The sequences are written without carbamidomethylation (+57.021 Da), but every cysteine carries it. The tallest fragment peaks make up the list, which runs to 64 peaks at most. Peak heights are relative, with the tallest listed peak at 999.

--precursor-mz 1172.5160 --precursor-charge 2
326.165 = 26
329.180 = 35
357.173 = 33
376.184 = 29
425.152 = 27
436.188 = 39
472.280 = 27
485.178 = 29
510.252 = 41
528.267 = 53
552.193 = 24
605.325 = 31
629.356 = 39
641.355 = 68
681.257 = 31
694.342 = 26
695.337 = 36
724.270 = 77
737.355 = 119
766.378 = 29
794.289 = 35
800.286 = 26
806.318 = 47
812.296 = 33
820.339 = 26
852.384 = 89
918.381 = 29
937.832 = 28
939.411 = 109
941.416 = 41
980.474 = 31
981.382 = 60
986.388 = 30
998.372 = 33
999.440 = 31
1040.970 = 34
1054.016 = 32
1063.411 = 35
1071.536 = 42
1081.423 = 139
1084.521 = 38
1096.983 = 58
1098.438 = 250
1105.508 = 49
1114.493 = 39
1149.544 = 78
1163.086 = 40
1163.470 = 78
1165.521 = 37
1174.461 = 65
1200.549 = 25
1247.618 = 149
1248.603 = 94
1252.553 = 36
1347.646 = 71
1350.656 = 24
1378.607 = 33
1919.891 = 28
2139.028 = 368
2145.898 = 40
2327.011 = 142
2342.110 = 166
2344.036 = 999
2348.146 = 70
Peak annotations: y3 436.19; y6 737.36; y7 852.38; y8 939.41; y10 1149.54; y12 1347.65; y17 1919.89; b3 425.15; b6 724.27; b9 1098.44; b7-NH3 794.29; b9-NH3 1081.42; precursor 2344.04
Top hit: YTCQGNSWTPPISN[+0.9840]SLTCEK
Estimated probability: 0.90
Also possible: none close
Mods: deamidation on N14; Theoretical neutral mass: 2343.0147 Da; Explained intensity: 44%; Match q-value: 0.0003; From protein: Complement component C6 (C6, P13671); Measured neutral mass: 2343.017 Da; Stretches of unproven order: Y1-C3, Q4-N6, S7-W8, P11-I12, S15-T17, C18-K20

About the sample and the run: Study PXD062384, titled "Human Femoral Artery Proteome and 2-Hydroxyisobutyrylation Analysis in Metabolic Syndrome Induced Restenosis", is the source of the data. The analysed material came from Homo sapiens. Proteolysis was carried out with trypsin. The instrument in this experiment was timsTOF Pro. Fragment m/z values are singly charged equivalents where a charge could be assigned, and as recorded otherwise.